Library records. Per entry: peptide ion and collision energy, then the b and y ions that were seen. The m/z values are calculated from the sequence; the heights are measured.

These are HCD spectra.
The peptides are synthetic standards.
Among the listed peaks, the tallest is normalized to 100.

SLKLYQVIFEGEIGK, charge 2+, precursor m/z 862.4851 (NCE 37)
147.113 20 y1
201.123 14 b2
204.134 76 y2
317.218 55 y3
329.218 20 b3
390.200 7 y7++
442.302 100 b4
446.261 11 y4
503.282 60 y5
605.366 21 b5
632.325 32 y6
733.424 11 b6
762.427 7 y13++
779.393 65 y7
832.493 18 b7
892.477 50 y8
945.577 11 b8
991.546 30 y9
1092.645 2 b9
1119.604 19 y10
1282.668 35 y11
1395.752 12 y12

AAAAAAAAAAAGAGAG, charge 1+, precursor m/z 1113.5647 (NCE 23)
285.156 2 b4
356.193 7 b5
403.194 1 y6
427.230 17 b6
474.231 3 y7
498.267 34 b7
545.268 6 y8
569.304 59 b8
616.305 8 y9
640.341 88 b9
687.342 5 y10
711.378 100 b10
782.416 65 b11
839.437 64 b12
910.474 46 b13
967.496 43 b14
1038.533 30 b15

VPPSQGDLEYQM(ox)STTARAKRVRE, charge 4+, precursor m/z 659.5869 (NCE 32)
148.060 4 y1
197.128 26 b2
517.279 3 y13+++
571.634 6 y14+++
594.352 3 y10++
637.868 8 y11++
652.342 10 y16+++
690.685 3 y17+++
709.692 13 y18+++
711.386 5 y12++
752.378 10 y19+++
775.415 8 y13++
781.389 24 y20+++
813.740 100 y21+++
846.091 6 y22+++
856.947 6 y14++
921.468 3 y15++
978.010 5 y16++
1064.034 5 y18++
1128.063 3 y19++
1171.579 4 y20++

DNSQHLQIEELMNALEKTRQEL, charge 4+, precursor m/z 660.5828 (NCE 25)
132.102 15 y1
230.077 26 b2
412.188 19 b7++
468.730 15 b8++
482.598 4 y12+++
533.252 11 b9++
568.626 7 y14+++
597.773 15 b10++
601.330 22 y10++
606.321 15 y15+++
646.352 4 y5
649.007 7 y16+++
666.851 59 y11++
695.311 4 b6
723.393 41 y12++
732.388 11 y18+++
775.074 4 y19+++
787.914 89 y13++
804.085 100 y20+++
823.369 22 b7
852.435 67 y14++
908.977 33 y15++
936.453 7 b8

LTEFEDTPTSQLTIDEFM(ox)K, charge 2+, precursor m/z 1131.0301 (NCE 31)
147.113 11 y1
215.139 32 b2
294.148 30 y2
344.182 45 b3
441.217 36 y3
491.250 15 b4
570.259 35 y4
620.293 12 b5
685.286 75 y5
713.350 8 y12++
735.320 15 b6
763.874 5 y13++
798.370 27 y6
836.367 24 b7
899.418 42 y7
1012.502 24 y8
1140.561 10 y9
1227.593 18 y10
1328.640 12 y11
1425.693 100 y12
1526.741 19 y13
1641.768 18 y14
1770.810 10 y15

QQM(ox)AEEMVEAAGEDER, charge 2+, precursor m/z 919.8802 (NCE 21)
257.124 6 b2
304.162 10 y2
419.188 10 y3
475.197 5 b4
605.253 75 y5
676.290 57 y6
747.327 51 y7
864.323 6 b7
876.369 100 y8
963.391 9 b8
975.438 46 y9
1092.434 7 b9
1106.478 24 y10
1163.471 8 b10
1234.508 20 b11
1235.521 35 y11
1364.563 9 y12
1435.601 8 y13
1582.636 7 y14

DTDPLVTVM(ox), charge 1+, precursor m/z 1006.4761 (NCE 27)
166.053 32 y1
265.122 16 y2
332.109 6 b3
366.169 28 y3
429.162 31 b4
465.238 25 y4
542.246 52 b5
641.314 100 b6
675.375 27 y6
742.362 42 b7
790.401 2 y7
841.430 15 b8

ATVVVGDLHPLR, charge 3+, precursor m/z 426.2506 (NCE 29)
173.092 27 b2
175.119 9 y1
261.661 12 y4++
272.160 8 b3
288.203 1 y2
318.203 16 y5++
371.229 4 b4
375.716 7 y6++
385.256 74 y3
404.227 51 y7++
453.761 100 y8++
503.296 44 y9++
522.315 27 y4
552.830 9 y10++
635.399 23 y5
750.426 10 y6
807.447 79 y7
906.516 44 y8
1005.584 4 y9

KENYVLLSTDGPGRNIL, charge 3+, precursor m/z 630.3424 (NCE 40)
132.102 28 y1
245.186 4 y2
258.145 11 b2
317.663 2 b5++
335.206 15 y6++
372.188 9 b3
515.330 4 y4
535.251 26 b4
572.352 21 y5
634.320 46 b5
669.404 46 y6
726.426 100 y7
747.404 58 b6
841.453 20 y8
860.488 10 b7
942.500 8 y9
947.520 3 b8
1029.532 15 y10

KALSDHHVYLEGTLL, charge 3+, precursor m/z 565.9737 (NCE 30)
132.102 100 y1
200.139 2 b2
245.186 39 y2
313.223 4 b3
395.204 7 b7++
444.738 16 b8++
515.282 12 b5
526.270 38 b9++
582.812 52 b10++
647.333 55 b11++
652.341 7 b6
675.844 62 b12++
726.367 91 b13++
782.910 23 b14++
784.409 11 y14++
789.400 9 b7
888.469 16 b8
907.513 2 y8
1051.532 7 b9
1164.616 4 b10